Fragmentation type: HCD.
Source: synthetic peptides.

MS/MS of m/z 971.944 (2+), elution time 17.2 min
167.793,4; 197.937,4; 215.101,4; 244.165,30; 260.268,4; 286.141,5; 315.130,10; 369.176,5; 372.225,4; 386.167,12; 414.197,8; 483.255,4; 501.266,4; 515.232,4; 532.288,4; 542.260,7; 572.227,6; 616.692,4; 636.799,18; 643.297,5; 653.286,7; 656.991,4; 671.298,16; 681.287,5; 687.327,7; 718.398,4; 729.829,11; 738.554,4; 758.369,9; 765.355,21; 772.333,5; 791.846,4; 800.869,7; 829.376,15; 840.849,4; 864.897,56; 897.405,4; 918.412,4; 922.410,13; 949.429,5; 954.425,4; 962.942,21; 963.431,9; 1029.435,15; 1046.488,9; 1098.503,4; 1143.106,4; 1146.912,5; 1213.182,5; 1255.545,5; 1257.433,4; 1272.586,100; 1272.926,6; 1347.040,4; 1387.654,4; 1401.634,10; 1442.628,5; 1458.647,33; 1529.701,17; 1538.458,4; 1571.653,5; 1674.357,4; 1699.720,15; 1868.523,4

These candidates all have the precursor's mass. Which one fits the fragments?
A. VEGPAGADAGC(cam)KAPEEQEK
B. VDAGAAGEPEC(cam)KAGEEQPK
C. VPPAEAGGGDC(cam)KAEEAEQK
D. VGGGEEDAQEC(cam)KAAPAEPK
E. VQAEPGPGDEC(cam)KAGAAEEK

Candidate B, VDAGAAGEPEC(cam)KAGEEQPK. Matched ions (b and y): 3 for A, 26 for B, 1 for C, 3 for D and 1 for E.

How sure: firm, 99%
Peaks accounted for:
244.165 → y2
372.225 → y3
501.266 → y4
687.327 → y6
758.369 → y7
1046.488 → y9
1272.586 → y11
636.799 → y11^2
1401.634 → y12
1458.647 → y13
729.829 → y13^2
1529.701 → y14
765.355 → y14^2
800.869 → y15^2
829.376 → y16^2
864.897 → y17^2
922.410 → y18^2
215.101 → b2
286.141 → b3
414.197 → b5
542.260 → b7
671.298 → b8
897.405 → b10
1442.628 → b15
1571.653 → b16
1699.720 → b17
483.255 → y4-H2O
515.232 → y9-NH3^2
1255.545 → y11-NH3
653.286 → b8-H2O
962.942 → prec-H2O^2
963.431 → prec-NH3^2
315.130 → int(DAGA)